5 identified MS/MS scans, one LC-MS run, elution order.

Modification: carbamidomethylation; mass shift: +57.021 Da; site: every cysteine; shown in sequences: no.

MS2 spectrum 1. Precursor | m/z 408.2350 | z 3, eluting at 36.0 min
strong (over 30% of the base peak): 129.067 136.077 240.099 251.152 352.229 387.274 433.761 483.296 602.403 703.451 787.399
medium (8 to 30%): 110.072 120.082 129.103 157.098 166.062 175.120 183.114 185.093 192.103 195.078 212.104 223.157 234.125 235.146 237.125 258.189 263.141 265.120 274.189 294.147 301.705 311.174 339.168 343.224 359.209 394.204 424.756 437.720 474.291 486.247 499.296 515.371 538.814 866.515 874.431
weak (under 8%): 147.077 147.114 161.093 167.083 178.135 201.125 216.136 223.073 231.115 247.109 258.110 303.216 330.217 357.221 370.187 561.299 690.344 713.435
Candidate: EQVYTSKLVR
Conf.: 99%
Modifications: none; Chemical formula: C54H91N15O17; Bonds covered: 8 of 9; Residues the ladder does not order: E1-Q2
Peak assignments: 433.76 (y7(2+)), 136.08 (imm Y), 352.23 (y6(2+)), 703.45 (y6), 602.40 (y5), 240.10 (b2-18), 387.27 (y3), 483.30 (y8(2+)), 538.81 (y9-17(2+)), 515.37 (y4), 235.15 (int. VY-28), 175.12 (y1), 424.76 (y7-18(2+)), 301.71 (y5(2+)), 237.13 (int. YT-28), 274.19 (y2), 866.52 (y7), 339.17 (b3-18), 263.14 (int. VY), 265.12 (int. YT), 474.29 (y8-18(2+)), 343.22 (y6-18(2+)), 258.19 (y4(2+)), 216.14 (int. SK), 258.11 (b2), 247.11 (int. YT-18)

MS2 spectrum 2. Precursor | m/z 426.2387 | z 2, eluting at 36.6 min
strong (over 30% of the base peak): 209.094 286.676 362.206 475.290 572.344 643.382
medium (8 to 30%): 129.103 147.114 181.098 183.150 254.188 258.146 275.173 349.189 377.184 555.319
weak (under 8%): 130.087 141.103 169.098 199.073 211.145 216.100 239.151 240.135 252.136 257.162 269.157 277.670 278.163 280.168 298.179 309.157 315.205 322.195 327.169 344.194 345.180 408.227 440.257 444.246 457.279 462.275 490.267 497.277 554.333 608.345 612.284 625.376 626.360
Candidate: [Gln->pyro-Glu]-QPAPLSQK
Conf.: 99%
Modifications: cyclisation to pyroglutamate on the N-terminus; Chemical formula: C38H62N10O12; Bonds covered: 6 of 7; Residues the ladder does not order: Q1-P2
Peak assignments: 286.68 (y5(2+)), 572.34 (y5), 362.21 (y3), 209.09 (b2), 643.38 (y6), 475.29 (y4), 181.10 (a2), 183.15 (int. PL-28), 147.11 (y1), 377.18 (b4), 349.19 (a4), 258.15 (y2-17), 129.10 (y1-18), 555.32 (y5-17), 275.17 (y2), 169.10 (int. PA), 322.20 (y6(2+)), 554.33 (y5-18), 252.14 (a3), 141.10 (int. PA-28), 216.10 (int. SQ), 345.18 (y3-17), 130.09 (y1-17), 462.28 (a5), 211.15 (int. PL), 298.18 (int. PLS), 278.16 (y5-17(2+)), 625.38 (y6-18), 257.16 (y2-18), 626.36 (y6-17), 457.28 (y4-18), 277.67 (y5-18(2+)), 490.27 (b5), 280.17 (int. PLS-18), 344.19 (y3-18)

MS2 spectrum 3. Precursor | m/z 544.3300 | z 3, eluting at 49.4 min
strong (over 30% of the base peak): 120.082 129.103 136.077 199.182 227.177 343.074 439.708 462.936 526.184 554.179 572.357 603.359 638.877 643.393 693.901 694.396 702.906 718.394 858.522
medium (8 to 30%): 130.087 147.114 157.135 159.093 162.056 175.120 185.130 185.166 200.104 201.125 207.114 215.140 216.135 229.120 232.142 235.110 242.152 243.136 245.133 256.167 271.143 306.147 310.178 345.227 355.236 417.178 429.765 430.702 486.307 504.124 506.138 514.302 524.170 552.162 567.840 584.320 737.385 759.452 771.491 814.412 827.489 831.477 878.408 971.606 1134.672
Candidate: LLQAAYLSKAGAVLGR
Conf.: 99%
Modifications: none; Chemical formula: C74H127N21O20; Bonds covered: 13 of 15; Residues the ladder does not order: G11-V13
Peak assignments: 199.18 (a2), 694.40 (y14-17(2+)), 643.39 (y7), 638.88 (y13(2+)), 858.52 (y9), 702.91 (y14(2+)), 572.36 (y6), 136.08 (imm Y), 227.18 (b2), 603.36 (y12(2+)), 693.90 (y14-18(2+)), 567.84 (y11(2+)), 971.61 (y10), 486.31 (y10(2+)), 771.49 (y8), 429.77 (y9(2+)), 759.45 (y15(2+)), 207.11 (int. AY-28), 306.15 (int. AAY), 1134.67 (y11), 271.14 (int. QAA), 345.23 (y3), 200.10 (int. QA), 235.11 (int. AY), 355.24 (b3), 201.13 (int. LS), 216.14 (int. SK), 242.15 (int. LQ), 175.12 (y1), 232.14 (y2)

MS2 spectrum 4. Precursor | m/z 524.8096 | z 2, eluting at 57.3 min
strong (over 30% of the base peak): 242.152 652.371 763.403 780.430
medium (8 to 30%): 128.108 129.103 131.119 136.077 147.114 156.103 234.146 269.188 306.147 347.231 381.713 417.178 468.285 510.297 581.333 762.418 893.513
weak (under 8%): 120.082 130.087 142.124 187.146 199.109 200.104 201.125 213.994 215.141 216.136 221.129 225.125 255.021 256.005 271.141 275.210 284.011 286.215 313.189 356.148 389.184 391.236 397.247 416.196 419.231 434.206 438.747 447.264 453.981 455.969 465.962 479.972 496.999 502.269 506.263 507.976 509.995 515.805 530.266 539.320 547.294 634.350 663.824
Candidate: [Acetyl]-LLQAAYLSK
Conf.: 99%
Modifications: acetylation on the N-terminus; Chemical formula: C49H81N11O14; Bonds covered: 8 of 8; Residues the ladder does not order: none
Peak assignments: 652.37 (y6), 780.43 (y7), 242.15 (int. LQ), 763.40 (y7-17), 234.15 (y2), 581.33 (y5), 269.19 (b2), 510.30 (y4), 347.23 (y3), 381.71 (y7-18(2+)), 136.08 (imm Y), 128.11 (a1), 893.51 (y8), 306.15 (int. AAY), 129.10 (y1-18), 468.29 (b4), 147.11 (y1), 156.10 (b1), 762.42 (y7-18), 397.25 (b3), 539.32 (b5), 216.14 (y2-18), 271.14 (int. QAA), 313.19 (int. LQA), 419.23 (int. AAYL), 130.09 (y1-17), 438.75 (y8-17(2+)), 434.21 (int. QAAY), 447.26 (y8(2+)), 200.10 (int. QA), 515.81 (parent-18(2+)), 201.13 (int. LS)

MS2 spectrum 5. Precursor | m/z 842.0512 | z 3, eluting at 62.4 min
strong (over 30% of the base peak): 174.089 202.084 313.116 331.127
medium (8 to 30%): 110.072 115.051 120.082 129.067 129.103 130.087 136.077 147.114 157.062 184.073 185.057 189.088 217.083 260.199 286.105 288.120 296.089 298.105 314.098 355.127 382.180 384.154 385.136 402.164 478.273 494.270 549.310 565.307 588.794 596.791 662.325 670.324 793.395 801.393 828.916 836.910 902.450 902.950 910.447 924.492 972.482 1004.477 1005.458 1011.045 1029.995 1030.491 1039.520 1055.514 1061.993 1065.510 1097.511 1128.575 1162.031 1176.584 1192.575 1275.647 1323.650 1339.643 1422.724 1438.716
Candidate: NSEADGM[Oxidation]FAYVFHDEFVASMIK
Conf.: 95%
Modifications: oxidation on M7; Chemical formula: C113H162N26O36S2; Bonds covered: 16 of 21; Residues the ladder does not order: N1-S2, G6-M7, E15-V17, S19-M20
Peak assignments: 202.08 (b2), 331.13 (b3), 174.09 (a2), 313.12 (b3-18), 314.10 (b3-17), 1323.65 (y11), 1004.48 (y17(2+)), 1097.51 (y19(2+)), 120.08 (imm F), 1061.99 (y18(2+)), 1176.58 (y10), 185.06 (b2-17), 147.11 (y1), 260.20 (y2), 217.08 (int. SE), 129.10 (y1-18), 1030.49 (y18-64(2+) iso1), 136.08 (imm Y), 184.07 (b2-18), 1039.52 (y9), 902.95 (y15(2+) iso1), 385.14 (b4-17), 1065.51 (y19-64(2+)), 972.48 (y17-64(2+)), 549.31 (y5), 1030.00 (y18-64(2+)), 110.07 (imm H), 902.45 (y15(2+)), 478.27 (y4), 588.79 (y10(2+)), 189.09 (int. SE-28), 1422.72 (y12), 130.09 (y1-17), 402.16 (b4), 793.40 (y13(2+)), 662.33 (y11(2+)), 288.12 (int. SEA), 828.92 (y14(2+)), 1162.03 (y20(2+)), 924.49 (y8), 384.15 (b4-18), 382.18 (int. FAY)

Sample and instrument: Sampled organism(s): Homo sapiens. Protease used: trypsin. The fragmentation method was HCD.